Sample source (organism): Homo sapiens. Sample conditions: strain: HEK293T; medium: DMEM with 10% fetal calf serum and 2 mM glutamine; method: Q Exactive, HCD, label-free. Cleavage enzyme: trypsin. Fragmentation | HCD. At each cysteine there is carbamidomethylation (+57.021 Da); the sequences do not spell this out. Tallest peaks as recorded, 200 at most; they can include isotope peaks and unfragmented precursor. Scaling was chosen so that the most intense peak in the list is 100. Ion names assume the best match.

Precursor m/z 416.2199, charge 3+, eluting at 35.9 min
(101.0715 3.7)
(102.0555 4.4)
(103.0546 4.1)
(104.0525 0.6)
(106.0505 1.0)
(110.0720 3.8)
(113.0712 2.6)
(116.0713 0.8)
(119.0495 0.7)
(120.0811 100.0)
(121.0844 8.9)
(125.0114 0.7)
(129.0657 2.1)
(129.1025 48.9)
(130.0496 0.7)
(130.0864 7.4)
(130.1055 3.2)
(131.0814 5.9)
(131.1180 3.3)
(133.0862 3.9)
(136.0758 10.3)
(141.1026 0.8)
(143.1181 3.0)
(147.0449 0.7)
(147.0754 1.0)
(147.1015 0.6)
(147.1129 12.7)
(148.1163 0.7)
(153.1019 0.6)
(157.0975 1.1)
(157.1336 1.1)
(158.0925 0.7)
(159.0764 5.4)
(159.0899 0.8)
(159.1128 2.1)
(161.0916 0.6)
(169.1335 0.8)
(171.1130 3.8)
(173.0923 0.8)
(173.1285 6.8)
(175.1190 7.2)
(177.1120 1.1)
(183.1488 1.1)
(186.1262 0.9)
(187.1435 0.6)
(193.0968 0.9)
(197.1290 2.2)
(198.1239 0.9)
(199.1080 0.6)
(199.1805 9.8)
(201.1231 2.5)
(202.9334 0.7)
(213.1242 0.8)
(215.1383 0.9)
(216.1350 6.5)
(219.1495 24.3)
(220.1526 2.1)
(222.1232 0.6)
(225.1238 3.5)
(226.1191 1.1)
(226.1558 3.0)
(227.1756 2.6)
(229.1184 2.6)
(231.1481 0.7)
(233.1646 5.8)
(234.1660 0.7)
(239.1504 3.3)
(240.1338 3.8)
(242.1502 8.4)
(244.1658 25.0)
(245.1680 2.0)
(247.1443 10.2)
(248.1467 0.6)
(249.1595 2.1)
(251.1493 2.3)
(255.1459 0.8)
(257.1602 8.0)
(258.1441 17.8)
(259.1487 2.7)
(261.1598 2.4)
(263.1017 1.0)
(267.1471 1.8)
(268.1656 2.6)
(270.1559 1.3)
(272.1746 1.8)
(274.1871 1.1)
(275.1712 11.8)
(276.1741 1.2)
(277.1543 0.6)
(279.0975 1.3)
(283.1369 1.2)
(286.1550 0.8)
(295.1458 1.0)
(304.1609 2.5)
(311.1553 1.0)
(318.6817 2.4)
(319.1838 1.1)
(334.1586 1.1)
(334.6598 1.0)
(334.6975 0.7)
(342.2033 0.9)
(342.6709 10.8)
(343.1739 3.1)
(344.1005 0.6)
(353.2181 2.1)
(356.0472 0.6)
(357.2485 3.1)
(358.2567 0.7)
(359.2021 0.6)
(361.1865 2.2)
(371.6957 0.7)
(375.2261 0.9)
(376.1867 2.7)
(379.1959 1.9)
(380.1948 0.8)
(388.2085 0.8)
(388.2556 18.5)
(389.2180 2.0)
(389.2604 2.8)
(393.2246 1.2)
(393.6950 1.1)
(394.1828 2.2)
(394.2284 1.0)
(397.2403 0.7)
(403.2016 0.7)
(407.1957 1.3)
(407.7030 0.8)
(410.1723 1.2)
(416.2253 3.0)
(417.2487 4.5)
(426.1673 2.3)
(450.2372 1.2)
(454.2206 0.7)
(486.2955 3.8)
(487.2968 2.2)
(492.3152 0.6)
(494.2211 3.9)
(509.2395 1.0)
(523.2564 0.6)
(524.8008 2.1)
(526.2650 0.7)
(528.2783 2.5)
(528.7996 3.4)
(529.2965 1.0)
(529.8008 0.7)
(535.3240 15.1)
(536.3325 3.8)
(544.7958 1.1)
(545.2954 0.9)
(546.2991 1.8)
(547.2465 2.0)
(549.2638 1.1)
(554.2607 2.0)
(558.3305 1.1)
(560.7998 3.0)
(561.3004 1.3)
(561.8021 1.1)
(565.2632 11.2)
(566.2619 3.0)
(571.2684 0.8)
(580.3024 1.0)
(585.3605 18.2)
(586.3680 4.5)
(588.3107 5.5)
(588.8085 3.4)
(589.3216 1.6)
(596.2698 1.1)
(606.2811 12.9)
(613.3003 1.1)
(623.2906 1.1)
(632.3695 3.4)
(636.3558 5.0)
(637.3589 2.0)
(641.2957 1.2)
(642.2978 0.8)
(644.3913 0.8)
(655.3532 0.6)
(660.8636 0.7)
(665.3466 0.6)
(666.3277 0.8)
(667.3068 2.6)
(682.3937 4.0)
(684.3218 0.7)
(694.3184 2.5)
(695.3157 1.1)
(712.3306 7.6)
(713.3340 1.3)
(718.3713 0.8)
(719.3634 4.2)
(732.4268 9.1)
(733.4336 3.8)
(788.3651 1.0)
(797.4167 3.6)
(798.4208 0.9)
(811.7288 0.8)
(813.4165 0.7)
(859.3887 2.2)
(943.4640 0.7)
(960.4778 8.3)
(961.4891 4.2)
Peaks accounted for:
m/z 101.07: imm. Q
m/z 120.08: imm. F
m/z 121.08: imm. F M+1
m/z 129.10: y1-H2O
m/z 130.09: y1-NH3
m/z 130.11: y1-H2O M+1
m/z 131.08: a2
m/z 136.08: imm. Y
m/z 147.11: y1
m/z 148.12: y1 M+1
m/z 159.08: b2
m/z 198.12: int. SK-H2O
m/z 216.14: int. SK
m/z 233.16: int. FI-CO
m/z 234.17: int. FI-CO M+1
m/z 242.15: int. IQ
m/z 257.16: y2-H2O
m/z 258.14: y2-NH3
m/z 259.15: y2-NH3 M+1
m/z 261.16: int. FI
m/z 263.10: int. DF
m/z 267.15: int. FF-CO
m/z 268.17: y4++
m/z 275.17: y2
m/z 276.17: y2 M+1
m/z 279.10: int. YD
m/z 283.14: b5++
m/z 295.15: int. FF
m/z 361.19: int. SKY-H2O
m/z 379.20: int. SKY
m/z 388.26: y3
m/z 389.22: int. FIQ
m/z 389.26: y3 M+1
m/z 407.20: int. KYD
m/z 410.17: int. DFF
m/z 426.17: int. YDF
m/z 450.24: b4
m/z 494.22: int. SKYD
m/z 523.26: int. DFFI
m/z 535.32: y4
m/z 536.33: y4 M+1
m/z 544.80: y8++
m/z 545.30: y8++ M+1
m/z 547.25: b5-H2O
m/z 554.26: int. KYDF
m/z 565.26: b5
m/z 566.26: b5 M+1
m/z 588.31: y9++
m/z 588.81: y9++ M+1
m/z 682.39: y5
m/z 694.32: b6-H2O
m/z 695.32: b6-H2O M+1
m/z 712.33: b6
m/z 713.33: b6 M+1
m/z 797.42: y6
m/z 798.42: y6 M+1
m/z 859.39: b7
m/z 943.46: y7-NH3
m/z 960.48: y7
m/z 961.49: y7 M+1
Putative peptide: ASKYDFFIQK (very high)
Elemental formula: C60H87N13O16 | Mass error: -1.2 ppm | Protein match: Zinc finger protein castor homolog 1 (CASZ1, Q86V15) | Residues whose order the peaks leave open: none